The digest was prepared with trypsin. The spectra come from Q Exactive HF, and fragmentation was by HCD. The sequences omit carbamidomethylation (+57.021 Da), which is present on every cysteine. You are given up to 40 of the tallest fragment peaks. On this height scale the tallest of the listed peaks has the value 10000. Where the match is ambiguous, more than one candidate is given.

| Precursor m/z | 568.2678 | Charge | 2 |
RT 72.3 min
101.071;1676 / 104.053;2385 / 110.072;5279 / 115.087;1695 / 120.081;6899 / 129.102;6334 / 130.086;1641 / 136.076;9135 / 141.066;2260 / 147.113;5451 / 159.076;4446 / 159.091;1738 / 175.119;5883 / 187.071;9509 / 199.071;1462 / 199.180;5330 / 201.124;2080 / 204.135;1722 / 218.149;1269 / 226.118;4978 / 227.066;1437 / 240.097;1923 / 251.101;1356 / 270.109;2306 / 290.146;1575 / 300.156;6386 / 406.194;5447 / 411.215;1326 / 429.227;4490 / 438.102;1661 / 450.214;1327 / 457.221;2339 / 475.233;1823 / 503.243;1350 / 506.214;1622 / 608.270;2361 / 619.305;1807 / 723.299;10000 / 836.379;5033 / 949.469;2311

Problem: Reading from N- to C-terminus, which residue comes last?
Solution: The residue is lysine (K).

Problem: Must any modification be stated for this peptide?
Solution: Modifications to report: none.

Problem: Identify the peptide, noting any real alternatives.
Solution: GELLDMASDGK
ID confidence: 99%

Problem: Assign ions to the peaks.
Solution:
| m/z | ion |
|---|---|
| 104.053 | immonium M |
| 129.102 | y1-H2O |
| 130.086 | y1-NH3 |
| 147.113 | y1 |
| 159.076 | a2 |
| 187.071 | b2 |
| 204.135 | y2 |
| 300.156 | b3 |
| 406.194 | y4 |
| 475.233 | y9^2 |
| 608.270 | y6 |
| 723.299 | y7 |
| 836.379 | y8 |
| 949.469 | y9 |

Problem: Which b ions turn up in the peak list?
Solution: b2 and b3.

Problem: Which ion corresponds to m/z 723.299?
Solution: Identity of m/z 723.299: y7 - the last 7 residues (DMASDGK), charge 1+.